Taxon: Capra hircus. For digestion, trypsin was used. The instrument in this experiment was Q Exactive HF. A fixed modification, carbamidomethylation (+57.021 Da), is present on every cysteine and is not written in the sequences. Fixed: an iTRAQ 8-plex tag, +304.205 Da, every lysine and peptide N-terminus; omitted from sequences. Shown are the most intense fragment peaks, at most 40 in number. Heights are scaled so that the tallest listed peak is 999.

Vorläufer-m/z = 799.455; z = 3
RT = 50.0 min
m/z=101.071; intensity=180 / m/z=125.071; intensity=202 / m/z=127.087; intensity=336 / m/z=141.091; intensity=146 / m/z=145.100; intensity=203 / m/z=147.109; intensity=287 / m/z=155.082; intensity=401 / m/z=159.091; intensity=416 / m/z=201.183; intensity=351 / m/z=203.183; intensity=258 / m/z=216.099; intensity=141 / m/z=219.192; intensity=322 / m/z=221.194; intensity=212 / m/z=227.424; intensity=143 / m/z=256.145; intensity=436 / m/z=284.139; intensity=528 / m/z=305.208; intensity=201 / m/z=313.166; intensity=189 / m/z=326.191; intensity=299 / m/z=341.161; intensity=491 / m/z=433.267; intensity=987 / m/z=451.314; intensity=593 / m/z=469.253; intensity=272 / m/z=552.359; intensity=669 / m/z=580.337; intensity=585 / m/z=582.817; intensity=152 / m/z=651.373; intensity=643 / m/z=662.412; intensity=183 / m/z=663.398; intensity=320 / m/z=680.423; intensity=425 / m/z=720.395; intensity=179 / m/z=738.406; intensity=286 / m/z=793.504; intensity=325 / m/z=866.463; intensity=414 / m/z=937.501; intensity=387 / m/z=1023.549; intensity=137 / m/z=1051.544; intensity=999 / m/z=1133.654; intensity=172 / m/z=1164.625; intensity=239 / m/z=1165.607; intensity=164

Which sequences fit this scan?
- QFASQANIVGPWIQTK (prob. 0.99)

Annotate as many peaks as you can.
451.31 -> y1 +K | 552.36 -> y2 +T | 680.42 -> y3 +Q | 793.50 -> y4 +I | 1133.65 -> y7 +GPW | 433.27 -> b1 +Q | 580.34 -> b2 +F | 651.37 -> b3 +A | 738.41 -> b4 +S | 866.46 -> b5 +Q | 937.50 -> b6 +A | 1051.54 -> b7 +N | 1164.63 -> b8 +I | 662.41 -> y3-H2O | 663.40 -> y3-NH3 | 720.40 -> b4-H2O | 1023.55 -> a7 | 127.09 -> internal GP-CO | 155.08 -> internal GP | 256.15 -> internal PW-CO | 284.14 -> internal PW | 341.16 -> internal GPW | 101.07 -> imm. Q | 159.09 -> imm. W | 305.21 -> whole tag

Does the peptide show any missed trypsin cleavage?
No missed cleavages.